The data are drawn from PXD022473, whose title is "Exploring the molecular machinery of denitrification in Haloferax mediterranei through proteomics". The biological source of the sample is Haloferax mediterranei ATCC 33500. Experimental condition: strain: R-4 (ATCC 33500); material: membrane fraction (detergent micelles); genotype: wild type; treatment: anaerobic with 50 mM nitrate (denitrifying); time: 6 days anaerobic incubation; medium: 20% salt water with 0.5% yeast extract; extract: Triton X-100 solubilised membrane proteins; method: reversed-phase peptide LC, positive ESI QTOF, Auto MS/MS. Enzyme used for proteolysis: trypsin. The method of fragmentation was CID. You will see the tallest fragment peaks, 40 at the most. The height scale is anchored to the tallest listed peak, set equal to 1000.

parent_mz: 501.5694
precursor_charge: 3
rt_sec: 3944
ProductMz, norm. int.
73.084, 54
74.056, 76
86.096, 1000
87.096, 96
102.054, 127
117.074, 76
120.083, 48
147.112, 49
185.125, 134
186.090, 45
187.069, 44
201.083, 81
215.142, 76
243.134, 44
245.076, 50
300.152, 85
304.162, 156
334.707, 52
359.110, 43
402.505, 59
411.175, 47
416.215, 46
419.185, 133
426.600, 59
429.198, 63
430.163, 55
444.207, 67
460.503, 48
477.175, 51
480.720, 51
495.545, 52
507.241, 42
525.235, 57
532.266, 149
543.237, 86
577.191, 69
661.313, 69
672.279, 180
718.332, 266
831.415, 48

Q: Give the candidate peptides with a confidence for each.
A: GGDELAELGELDER
Est. probability: 99%

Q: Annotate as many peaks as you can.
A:
m/z 304.162: y2
m/z 419.185: y3
m/z 532.266: y4
m/z 661.313: y5
m/z 718.332: y6
m/z 831.415: y7
m/z 416.215: y7++
m/z 543.237: b6
m/z 672.279: b7
m/z 507.241: y9-H2O++
m/z 187.069: internal-GE
m/z 243.134: internal-EL
m/z 245.076: internal-DE
m/z 300.152: internal-ELG
m/z 429.198: internal-DELA
m/z 86.096: Imm-L/I
m/z 102.054: Imm-E

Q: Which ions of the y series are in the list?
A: y2, y3, y4, y5, y6 and y7.

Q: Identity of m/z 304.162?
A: For m/z 304.162, the assignment is y2: the last 2 residues (ER), charge 1+.